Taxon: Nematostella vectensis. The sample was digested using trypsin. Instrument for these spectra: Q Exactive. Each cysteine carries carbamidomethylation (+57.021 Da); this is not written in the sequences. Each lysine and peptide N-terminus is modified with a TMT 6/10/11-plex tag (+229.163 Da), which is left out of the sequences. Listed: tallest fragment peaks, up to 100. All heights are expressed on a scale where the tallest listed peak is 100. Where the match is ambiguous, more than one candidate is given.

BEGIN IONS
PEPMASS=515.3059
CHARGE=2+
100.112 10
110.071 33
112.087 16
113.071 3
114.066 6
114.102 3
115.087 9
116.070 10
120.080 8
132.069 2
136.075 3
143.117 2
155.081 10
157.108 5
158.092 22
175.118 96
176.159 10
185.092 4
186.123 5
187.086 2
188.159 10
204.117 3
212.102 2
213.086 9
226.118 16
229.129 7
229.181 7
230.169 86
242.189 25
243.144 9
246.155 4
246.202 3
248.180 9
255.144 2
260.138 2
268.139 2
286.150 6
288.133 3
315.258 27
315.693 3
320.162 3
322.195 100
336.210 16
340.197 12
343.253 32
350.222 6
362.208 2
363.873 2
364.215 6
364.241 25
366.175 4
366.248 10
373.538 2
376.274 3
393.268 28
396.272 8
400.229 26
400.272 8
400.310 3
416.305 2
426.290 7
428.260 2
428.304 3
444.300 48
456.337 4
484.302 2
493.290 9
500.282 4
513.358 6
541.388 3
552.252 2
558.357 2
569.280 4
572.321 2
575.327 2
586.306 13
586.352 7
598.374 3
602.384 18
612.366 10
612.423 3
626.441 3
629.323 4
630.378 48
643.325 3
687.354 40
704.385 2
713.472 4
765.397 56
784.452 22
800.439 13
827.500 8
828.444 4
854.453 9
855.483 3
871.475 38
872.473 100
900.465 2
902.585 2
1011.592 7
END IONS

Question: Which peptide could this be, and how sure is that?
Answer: ITWPGAR - 0.95

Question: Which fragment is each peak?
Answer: 175.12: y1, 246.16: y2, 400.23: y4, 586.31: y5, 687.35: y6, 343.25: b1, 444.30: b2, 630.38: b3, 784.45: b5, 855.48: b6, 157.11: y1-18, 158.09: y1-17, 229.13: y2-17, 286.15: y3-17, 569.28: y5-17, 426.29: b2-18, 612.37: b3-18, 315.26: a1, 416.31: a2, 602.38: a3, 827.50: a6, 226.12: int. PGA, 112.09: immonium R-17, 230.17: intact tag

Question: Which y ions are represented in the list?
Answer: y1, y2, y4, y5 and y6.

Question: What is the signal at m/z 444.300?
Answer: At m/z 444.300: b2, corresponding to the first 2 residues (IT), charge 1+.

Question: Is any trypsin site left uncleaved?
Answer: None.